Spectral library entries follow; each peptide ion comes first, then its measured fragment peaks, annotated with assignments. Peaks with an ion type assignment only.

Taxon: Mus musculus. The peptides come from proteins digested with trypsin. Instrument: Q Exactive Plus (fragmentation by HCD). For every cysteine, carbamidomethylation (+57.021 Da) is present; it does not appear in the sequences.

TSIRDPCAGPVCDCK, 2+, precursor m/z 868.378
307.143: 100 = y2
573.299: 81 = b5
1429.622: 71 = b13
582.199: 48 = y4
1163.459: 47 = y10
958.438: 39 = b9
1126.569: 35 = a11
1154.562: 32 = b11
901.417: 31 = b8
835.344: 28 = y7
778.320: 25 = y6
129.102: 23 = y1-18
147.112: 20 = y1
873.427: 20 = a8
130.086: 15 = y1-17
422.171: 15 = y3
458.272: 15 = b4
830.386: 15 = b7
133.043: 12 = immonium C(cam)
906.383: 10 = y8
289.132: 10 = y2-18
Confidence: 99%

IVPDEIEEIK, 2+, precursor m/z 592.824
86.097: 100 = immonium L/I
185.164: 77 = a2
486.747: 62 = y8^2
972.485: 50 = y8
875.434: 36 = y7
342.129: 27 = PDE internal
713.297: 24 = PDEIEE internal
147.113: 21 = y1
760.410: 21 = y6
213.087: 20 = PD internal
213.159: 20 = b2
260.196: 16 = y2
129.102: 15 = y1-18
518.281: 14 = y4
455.213: 12 = PDEI internal
130.086: 11 = y1-17
631.366: 11 = y5
185.092: 10 = PD-28 internal
84.081: 10 = immonium K-17
389.239: 7 = y3
371.227: 6 = y3-18
372.176: 5 = EIE internal
245.076: 5 = DE internal
Confidence: 99%

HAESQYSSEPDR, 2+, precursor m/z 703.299
110.071: 100 = immonium H
209.103: 90 = b2
1197.502: 65 = y10
175.119: 55 = y1
1268.541: 43 = y11
181.108: 36 = a2
320.134: 35 = b3-18
1068.459: 35 = y9
387.197: 23 = y3
853.370: 20 = y7
690.299: 19 = y6
694.294: 18 = p-18^2
370.172: 13 = y3-17
338.145: 13 = b3
1179.478: 6 = y10-18
201.086: 6 = AE internal
Confidence: 90%